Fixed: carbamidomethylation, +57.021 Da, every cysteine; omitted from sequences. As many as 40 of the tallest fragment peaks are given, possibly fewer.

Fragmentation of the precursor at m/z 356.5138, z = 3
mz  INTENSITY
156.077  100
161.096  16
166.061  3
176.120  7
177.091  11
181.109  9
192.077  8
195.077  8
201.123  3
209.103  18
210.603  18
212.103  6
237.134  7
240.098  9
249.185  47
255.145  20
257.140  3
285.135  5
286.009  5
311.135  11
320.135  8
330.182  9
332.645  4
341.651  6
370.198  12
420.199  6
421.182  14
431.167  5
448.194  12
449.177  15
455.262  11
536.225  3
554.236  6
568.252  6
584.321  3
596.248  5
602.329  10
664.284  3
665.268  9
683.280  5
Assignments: 156.077: y1 | 255.145: y2 | 209.103: internal-AH | 449.177: b4-NH3 | 370.198: y6^2 | 448.194: b4-H2O | 311.135: b3-H2O | 455.262: y4 | 602.329: y5 | 240.098: b2-H2O | 181.109: internal-AH-CO | 237.134: y2-H2O | 341.651: b6-H2O^2 | 596.248: b5-NH3 | 683.280: b6-NH3 | 285.135: internal-HF | 201.123: internal-SL | 584.321: y5-H2O | 257.140: internal-HF-CO
Plausible peptides: {"QEAHFSLVH": "firm"}
Modifications: none; Theoretical neutral mass: 1066.5196 Da; Precursor mass error: -0.0 ppm; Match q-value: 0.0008; Termini: one end was not made by the enzyme

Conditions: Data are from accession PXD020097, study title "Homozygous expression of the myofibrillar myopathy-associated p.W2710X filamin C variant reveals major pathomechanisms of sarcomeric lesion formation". The sample comes from Mus musculus. Conditions of this sample: material: soleus muscle fiber sarcoplasm, laser-microdissected; extract: tryptic digest. The peptides result from digestion with trypsin. Acquired on Q Exactive.